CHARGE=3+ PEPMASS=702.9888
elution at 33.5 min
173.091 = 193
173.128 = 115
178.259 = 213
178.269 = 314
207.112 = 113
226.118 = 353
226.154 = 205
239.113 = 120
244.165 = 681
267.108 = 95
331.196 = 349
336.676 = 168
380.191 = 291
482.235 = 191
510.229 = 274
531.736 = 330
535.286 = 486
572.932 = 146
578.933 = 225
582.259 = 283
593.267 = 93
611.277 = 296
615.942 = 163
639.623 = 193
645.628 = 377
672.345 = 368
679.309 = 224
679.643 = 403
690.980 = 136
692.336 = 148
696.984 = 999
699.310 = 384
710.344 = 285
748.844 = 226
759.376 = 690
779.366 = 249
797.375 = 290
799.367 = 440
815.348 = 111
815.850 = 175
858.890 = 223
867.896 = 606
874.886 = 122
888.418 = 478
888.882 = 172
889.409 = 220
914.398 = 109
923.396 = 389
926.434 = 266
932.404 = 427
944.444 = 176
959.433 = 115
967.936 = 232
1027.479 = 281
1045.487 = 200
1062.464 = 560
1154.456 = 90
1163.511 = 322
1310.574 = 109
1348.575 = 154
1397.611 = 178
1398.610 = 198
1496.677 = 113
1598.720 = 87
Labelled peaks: 244.165 (y2); 331.196 (y3); 535.286 (y5); 672.345 (y6); 336.676 (y6++); 759.376 (y7); 380.191 (y7++); 888.418 (y8); 1062.464 (y9); 531.736 (y9++); 1163.511 (y10); 582.259 (y10++); 1310.574 (y11); 1397.611 (y12); 699.310 (y12++); 1496.677 (y13); 748.844 (y13++); 799.367 (y14++); 867.896 (y15++); 967.936 (y17++); 645.628 (y17+++); 679.309 (y18+++); 173.091 (b2); 510.229 (b5); 611.277 (b6); 710.344 (b7); 797.375 (b8); 944.444 (b9); 1045.487 (b10); 1348.575 (b12); 815.348 (b15++); 888.882 (b16++); 932.404 (b17++); 226.154 (y2-H2O); 858.890 (y15-H2O++); 226.118 (b3-H2O); 593.267 (b6-H2O); 692.336 (b7-H2O); 779.366 (b8-H2O); 926.434 (b9-H2O); 1027.479 (b10-H2O); 923.396 (b17-H2O++); 482.235 (a5); 696.984 (p-H2O+++); 239.113 (internal HT); 267.108 (internal EH); 679.643 (y18+++ isotope); 815.850 (b15++ isotope); 1398.610 (y12 isotope)
First choice: ATAEHTVSFTC[Propionamide]ESHGFSPK (strong, 90%)
Molecular formula: C91H135N25O31S; Precursor mass error: -1.5 ppm; Bonds covered: 16 of 18; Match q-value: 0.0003; Observed mass: 2105.945 Da

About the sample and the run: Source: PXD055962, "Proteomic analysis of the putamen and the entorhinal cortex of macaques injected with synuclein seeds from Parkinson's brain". Putamen and entorhinal cortex patches lysed in RIPA; 5 µg protein short SDS-PAGE, in-gel trypsin digestion, peptide extraction; label-free LC-MS/MS on Orbitrap Fusion Lumos. Digestion: trypsin. Fragmentation by HCD; spectra measured on Orbitrap Fusion Lumos.